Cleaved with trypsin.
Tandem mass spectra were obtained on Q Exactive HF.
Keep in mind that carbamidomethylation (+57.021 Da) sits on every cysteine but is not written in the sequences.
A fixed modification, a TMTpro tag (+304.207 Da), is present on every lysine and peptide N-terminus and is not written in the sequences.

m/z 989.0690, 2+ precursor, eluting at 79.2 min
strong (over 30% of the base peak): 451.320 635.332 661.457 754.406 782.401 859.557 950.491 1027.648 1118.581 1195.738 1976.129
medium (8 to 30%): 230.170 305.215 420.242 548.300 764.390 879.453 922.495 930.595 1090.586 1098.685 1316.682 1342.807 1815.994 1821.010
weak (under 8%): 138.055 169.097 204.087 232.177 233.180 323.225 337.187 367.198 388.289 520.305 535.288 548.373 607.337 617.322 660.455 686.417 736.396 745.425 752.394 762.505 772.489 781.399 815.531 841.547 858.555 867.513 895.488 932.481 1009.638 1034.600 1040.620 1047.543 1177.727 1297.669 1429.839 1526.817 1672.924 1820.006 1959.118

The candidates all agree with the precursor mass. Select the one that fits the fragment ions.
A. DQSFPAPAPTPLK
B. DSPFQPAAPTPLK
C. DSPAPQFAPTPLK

Candidate A, DQSFPAPAPTPLK.

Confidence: 99%
Fragment assignments:
169.097	internal-PA
305.215	whole tag
337.187	internal-PAPA
367.198	internal-PAPT
420.242	b1
451.320	y1
520.305	a2
535.288	internal-PAPAPT
548.300	b2
607.337	a3
617.322	b3-H2O
635.332	b3
661.457	y3
754.406	a4
762.505	y4
764.390	b4-H2O
782.401	b4
841.547	y5-H2O
859.557	y5
879.453	b5
922.495	a6
930.595	y6
932.481	b6-H2O
950.491	b6
1009.638	y7-H2O
1027.648	y7
1047.543	b7
1090.586	a8
1098.685	y8
1118.581	b8
1177.727	y9-H2O
1195.738	y9
1316.682	b10
1342.807	y10
1429.839	y11
1526.817	b12